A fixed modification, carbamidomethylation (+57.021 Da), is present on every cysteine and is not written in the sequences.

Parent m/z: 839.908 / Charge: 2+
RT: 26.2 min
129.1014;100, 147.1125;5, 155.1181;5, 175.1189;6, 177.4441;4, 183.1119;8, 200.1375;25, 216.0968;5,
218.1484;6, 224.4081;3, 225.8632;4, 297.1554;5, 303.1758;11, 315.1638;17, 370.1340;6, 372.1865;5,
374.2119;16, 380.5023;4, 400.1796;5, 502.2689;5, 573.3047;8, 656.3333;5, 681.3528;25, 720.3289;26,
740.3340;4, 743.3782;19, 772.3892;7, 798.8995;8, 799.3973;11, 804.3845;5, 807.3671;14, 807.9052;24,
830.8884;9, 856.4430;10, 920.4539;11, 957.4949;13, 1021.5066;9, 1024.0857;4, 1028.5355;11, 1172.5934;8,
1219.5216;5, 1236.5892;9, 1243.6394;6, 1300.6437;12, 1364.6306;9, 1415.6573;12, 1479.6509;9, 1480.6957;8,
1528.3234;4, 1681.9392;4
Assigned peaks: y1 at 175.1189; y3 at 303.1758; y4 at 374.2119; y5 at 502.2689; y6 at 573.3047; y8 at 807.3671; y9 at 920.4539; y10 at 1021.5066; y13 at 1236.5892; y15 at 1364.6306; y16^2 at 740.3340; y17^2 at 804.3845; b2 at 200.1375; b3 at 315.1638; b4 at 372.1865; y8-64 at 743.3782; y11-64 at 1028.5355; y13-64 at 1172.5934; y15-64 at 1300.6437; y17-64^2 at 772.3892; b2-17 at 183.1119; b3-18 at 297.1554; b16-18 at 1415.6573; precursor-64^2 at 807.9052; precursor-18^2 at 830.8884; int. AGS at 216.0968
ID: AKN[Deamidated]GAGSATLSM[Oxidation]AQAGAR (prob. 99%)
Chemical formula: C66H115N23O26S; Monoisotopic mass: 1677.8104 Da; Bond coverage: 13 of 17; Protein: Malate dehydrogenase (DASC09_047050, A0AAV5QS28); Location: 233-250; Order not fixed by the main ion series: G6-A8, S11-M12, G16-A17

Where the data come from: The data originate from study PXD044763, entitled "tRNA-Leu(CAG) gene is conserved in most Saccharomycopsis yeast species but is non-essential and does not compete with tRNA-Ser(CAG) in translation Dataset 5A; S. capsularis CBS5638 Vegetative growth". The origin of the sample is Saccharomycopsis capsularis. Experimental condition: strain: CBS5638; material: cells; time: 3 days (vegetative growth); medium: YPD agar. The protease here was trypsin. For these measurements the instrument was Q Exactive and fragmentation was done by HCD.